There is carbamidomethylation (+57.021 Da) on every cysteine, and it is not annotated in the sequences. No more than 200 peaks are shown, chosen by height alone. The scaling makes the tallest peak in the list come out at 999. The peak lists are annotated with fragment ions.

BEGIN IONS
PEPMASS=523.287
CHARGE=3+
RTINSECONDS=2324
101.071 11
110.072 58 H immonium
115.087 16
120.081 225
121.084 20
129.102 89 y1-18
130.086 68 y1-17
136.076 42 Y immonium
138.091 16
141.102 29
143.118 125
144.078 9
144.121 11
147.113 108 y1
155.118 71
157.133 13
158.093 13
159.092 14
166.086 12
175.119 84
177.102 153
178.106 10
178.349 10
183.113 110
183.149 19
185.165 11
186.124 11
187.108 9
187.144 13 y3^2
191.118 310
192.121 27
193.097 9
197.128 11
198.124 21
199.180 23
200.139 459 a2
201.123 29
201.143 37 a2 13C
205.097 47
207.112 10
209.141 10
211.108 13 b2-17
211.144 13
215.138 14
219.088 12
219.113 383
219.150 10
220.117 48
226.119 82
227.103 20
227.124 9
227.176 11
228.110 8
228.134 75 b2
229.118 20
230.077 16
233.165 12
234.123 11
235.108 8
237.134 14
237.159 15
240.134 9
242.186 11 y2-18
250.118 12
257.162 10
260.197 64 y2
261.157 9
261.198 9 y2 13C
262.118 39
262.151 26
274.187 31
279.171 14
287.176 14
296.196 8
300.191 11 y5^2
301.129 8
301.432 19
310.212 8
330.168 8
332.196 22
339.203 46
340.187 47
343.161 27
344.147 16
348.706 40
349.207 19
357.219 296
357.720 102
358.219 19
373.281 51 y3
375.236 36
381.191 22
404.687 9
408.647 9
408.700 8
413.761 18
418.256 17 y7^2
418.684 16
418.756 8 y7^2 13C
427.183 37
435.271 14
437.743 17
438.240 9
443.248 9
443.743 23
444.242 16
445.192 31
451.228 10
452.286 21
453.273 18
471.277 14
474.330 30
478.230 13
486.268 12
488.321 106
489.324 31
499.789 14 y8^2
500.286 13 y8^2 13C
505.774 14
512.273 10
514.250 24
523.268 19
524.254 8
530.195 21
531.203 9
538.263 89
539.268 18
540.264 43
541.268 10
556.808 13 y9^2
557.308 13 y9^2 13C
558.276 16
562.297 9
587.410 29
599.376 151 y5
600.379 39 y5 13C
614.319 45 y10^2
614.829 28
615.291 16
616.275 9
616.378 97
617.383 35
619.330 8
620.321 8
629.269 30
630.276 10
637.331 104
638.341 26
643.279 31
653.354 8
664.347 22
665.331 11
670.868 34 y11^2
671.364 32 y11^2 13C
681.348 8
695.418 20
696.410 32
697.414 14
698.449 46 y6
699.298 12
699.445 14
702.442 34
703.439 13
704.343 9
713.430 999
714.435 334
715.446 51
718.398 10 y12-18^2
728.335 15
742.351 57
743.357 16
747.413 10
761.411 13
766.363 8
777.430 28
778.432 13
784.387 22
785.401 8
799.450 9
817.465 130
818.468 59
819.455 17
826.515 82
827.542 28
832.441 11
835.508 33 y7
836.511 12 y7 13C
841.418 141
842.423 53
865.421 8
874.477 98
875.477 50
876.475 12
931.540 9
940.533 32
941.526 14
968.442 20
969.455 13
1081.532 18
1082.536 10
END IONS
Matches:
1. NLLDNYHVPELIK [confident]
Modified residues: none
Intensity explained: 19%
Cleavages seen: 10 of 12
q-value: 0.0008
Source protein: Leucine-rich PPR motif-containing protein, mitochondrial (LRPPRC, F6YN63)
Residues: 629-641
Organism: Equus caballus
Observed mass: 1566.839 Da

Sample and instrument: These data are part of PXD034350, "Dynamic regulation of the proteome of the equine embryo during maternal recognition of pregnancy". Sample: Equus caballus. Sample conditions: material: embryo (conceptus). The peptides result from digestion with trypsin. Run on Q Exactive HF, fragmented with HCD.